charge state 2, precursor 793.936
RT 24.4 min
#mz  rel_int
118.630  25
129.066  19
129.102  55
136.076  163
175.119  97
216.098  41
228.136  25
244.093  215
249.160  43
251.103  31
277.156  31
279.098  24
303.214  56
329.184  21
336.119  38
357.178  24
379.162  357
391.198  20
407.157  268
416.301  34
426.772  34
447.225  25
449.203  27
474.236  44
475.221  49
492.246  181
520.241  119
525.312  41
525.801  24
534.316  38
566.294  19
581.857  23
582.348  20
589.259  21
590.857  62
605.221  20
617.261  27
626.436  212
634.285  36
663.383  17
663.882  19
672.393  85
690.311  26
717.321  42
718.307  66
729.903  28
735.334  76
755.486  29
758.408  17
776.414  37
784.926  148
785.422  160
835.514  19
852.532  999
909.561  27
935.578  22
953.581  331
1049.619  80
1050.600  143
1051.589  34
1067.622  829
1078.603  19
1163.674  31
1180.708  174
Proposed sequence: AGDYINTPEPLLKR (tentative, 50%); alternatively AGDYINTPEPILKR (tentative, 50%)
Precursor neutral mass: 1585.857 Da
Annotation (best match):
- 129.066: b2
- 136.076: immonium Y
- 175.119: y1
- 216.098: a3
- 228.136: int IN
- 244.093: b3
- 249.160: int YI-CO
- 251.103: int DY-CO
- 277.156: int YI
- 279.098: int DY
- 303.214: y2
- 329.184: int INT
- 336.119: int GDY
- 379.162: a4
- 391.198: int YIN
- 407.157: b4
- 416.301: y3
- 426.772: y7^2
- 449.203: int GDYI
- 492.246: a5
- 520.241: b5
- 525.312: y9-H2O^2
- 525.801: y9-NH3^2
- 534.316: y9^2
- 581.857: y10-H2O^2
- 582.348: y10-NH3^2
- 590.857: y10^2
- 617.261: b6-NH3
- 626.436: y5
- 634.285: b6
- 663.383: y11-H2O^2
- 663.882: y11-NH3^2
- 672.393: y11^2
- 717.321: b7-H2O
- 718.307: b7-NH3
- 729.903: y12^2
- 735.334: b7
- 755.486: y6
- 758.408: y13^2
- 784.926: precursor-H2O^2
- 785.422: precursor-NH3^2
- 852.532: y7
- 935.578: y8-H2O
- 953.581: y8
- 1049.619: y9-H2O
- 1050.600: y9-NH3
- 1067.622: y9
- 1163.674: y10-NH3
- 1180.708: y10

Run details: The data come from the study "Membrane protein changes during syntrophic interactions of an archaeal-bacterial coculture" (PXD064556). Species listed for the study: Nitratidesulfovibrio vulgaris str. Hildenborough and Methanococcus maripaludis S2. Sample details: treatment: monoculture; material: whole cells; medium: CCMA medium, anaerobic, 37 °C; time: stationary phase. Proteins were digested with trypsin. Instrument: Orbitrap Exploris 480, HCD.